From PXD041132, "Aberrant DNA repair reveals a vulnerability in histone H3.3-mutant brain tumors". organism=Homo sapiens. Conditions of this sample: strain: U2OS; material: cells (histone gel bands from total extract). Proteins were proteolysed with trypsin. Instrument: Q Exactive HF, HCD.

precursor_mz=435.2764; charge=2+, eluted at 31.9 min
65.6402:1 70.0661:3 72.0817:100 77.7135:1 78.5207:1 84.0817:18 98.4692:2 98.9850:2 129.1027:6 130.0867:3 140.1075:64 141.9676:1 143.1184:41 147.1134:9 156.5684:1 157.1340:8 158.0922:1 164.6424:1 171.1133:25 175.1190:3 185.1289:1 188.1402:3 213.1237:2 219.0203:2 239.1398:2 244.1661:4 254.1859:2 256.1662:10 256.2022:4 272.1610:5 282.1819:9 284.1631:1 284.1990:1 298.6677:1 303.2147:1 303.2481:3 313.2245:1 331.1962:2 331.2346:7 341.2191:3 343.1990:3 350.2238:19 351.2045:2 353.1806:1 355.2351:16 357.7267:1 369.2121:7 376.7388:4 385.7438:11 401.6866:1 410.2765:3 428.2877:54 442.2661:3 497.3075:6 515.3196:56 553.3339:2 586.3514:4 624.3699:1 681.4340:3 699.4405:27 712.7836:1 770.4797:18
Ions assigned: 72.0817 [immonium V] | 515.3196 [y4+] | 428.2877 [y3+] | 143.1184 [a2+] | 699.4405 [y5+] | 171.1133 [b2+] | 350.2238 [y5++] | 770.4797 [y6+] | 84.0817 [immonium K-NH3] | 355.2351 [b3+] | 385.7438 [y6++] | 256.1662 [internal AK[+56.0262]] | 282.1819 [internal PK[+56.0262]] | 147.1134 [y1+] | 331.2346 [y2+] | 369.2121 [internal K[+56.0262]SP] | 129.1027 [y1-H2O+] | 497.3075 [y4-H2O+] | 272.1610 [internal K[+56.0262]S] | 376.7388 [y6-H2O++] | 244.1661 [internal K[+56.0262]S-CO] | 343.1990 [internal AK[+56.0262]S] | 341.2191 [y5-H2O++] | 130.0867 [y1-NH3+] | 70.0661 [immonium P] | 681.4340 [y5-H2O+] | 410.2765 [y3-H2O+] | 442.2661 [b4+] | 351.2045 [internal K[+56.0262]SP-H2O] | 553.3339 [internal K[+56.0262]SPK[+56.0262]] | 254.1859 [internal PK[+56.0262]-CO] | 213.1237 [b4-NH3++] | 313.2245 [y2-H2O+]
Peptide: VAK[+56.0262]SPK[+56.0262]K (confidence 0.90)
Modifications: propionylation on K3 and propionylation on K6
Formula: C40H72N10O11
Calculated mass: 868.5382 Da
Precursor mass error: +0.0 ppm
Explained intensity: 80%
Residues whose order the peaks leave open: none